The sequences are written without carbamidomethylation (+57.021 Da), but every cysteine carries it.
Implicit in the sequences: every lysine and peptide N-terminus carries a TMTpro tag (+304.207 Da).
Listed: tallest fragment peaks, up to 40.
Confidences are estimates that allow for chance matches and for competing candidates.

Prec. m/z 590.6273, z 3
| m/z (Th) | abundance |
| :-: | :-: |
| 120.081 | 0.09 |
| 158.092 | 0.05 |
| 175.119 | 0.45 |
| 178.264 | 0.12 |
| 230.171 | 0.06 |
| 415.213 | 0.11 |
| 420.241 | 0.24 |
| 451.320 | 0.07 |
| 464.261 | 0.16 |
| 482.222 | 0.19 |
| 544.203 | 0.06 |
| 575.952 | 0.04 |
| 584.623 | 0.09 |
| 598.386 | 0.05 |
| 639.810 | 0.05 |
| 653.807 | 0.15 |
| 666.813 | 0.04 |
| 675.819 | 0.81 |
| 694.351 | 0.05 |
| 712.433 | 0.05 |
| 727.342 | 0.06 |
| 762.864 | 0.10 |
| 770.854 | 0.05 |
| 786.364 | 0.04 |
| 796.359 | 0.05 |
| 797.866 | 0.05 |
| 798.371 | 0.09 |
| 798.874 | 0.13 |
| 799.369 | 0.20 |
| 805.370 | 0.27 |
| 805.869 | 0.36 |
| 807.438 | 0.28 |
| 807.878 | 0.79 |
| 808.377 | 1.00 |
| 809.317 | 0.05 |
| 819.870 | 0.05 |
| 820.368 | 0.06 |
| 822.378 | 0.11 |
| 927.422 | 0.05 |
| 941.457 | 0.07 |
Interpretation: DFSATDLTEFAAR with a sodium ion in place of a proton (+21.982 Da); the site is not settled - low
Ion assignments:
| m/z | ion |
|---|---|
| 175.12 | y1 +R |
| 464.26 | y4 +FAA |
| 694.35 | y6 +TE |
| 807.44 | y7 +L |
| 675.82 | y12²⁺ |
| 420.24 | b1 +D |
| 158.09 | y1-NH3 |
| 927.42 | y8-NH3 |
| 666.81 | y12-H2O²⁺ |
| 584.62 | precursor-H2O³⁺ |
| 120.08 | imm F |

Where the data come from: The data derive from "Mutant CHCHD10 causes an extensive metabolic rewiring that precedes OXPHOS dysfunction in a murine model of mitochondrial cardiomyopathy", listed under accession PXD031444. The sample was obtained from Mus musculus. Sample details: material: heart. Digestion was done with trypsin. Spectra were recorded on Orbitrap Fusion Lumos using HCD fragmentation.